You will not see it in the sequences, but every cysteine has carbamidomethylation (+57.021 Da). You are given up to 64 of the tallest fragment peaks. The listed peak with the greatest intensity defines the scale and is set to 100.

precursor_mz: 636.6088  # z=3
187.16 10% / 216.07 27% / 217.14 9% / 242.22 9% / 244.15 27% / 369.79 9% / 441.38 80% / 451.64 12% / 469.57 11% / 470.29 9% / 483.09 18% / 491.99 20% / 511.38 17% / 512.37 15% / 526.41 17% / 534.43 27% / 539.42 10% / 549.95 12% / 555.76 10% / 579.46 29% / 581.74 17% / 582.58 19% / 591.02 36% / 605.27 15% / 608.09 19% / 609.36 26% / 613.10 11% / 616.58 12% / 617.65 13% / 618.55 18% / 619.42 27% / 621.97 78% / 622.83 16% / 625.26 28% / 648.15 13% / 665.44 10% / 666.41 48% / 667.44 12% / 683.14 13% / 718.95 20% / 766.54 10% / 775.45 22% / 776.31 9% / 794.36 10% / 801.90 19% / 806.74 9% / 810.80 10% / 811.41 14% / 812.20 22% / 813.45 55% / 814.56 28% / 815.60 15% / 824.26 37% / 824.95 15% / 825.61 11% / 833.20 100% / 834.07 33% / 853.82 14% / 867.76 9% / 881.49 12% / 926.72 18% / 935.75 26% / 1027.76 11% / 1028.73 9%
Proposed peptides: no peptide assigned

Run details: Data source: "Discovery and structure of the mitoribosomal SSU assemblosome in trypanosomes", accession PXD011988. The origin of the sample is Trypanosoma brucei brucei TREU927. Recorded for this sample: strain: TREU927; material: affinity-purified mitoribosomal small subunit assembly intermediate. Enzymatic digestion was performed using trypsin. Note that the instrument was LTQ Orbitrap Elite. Fragment masses are of low resolution, good to about 0.5 m/z.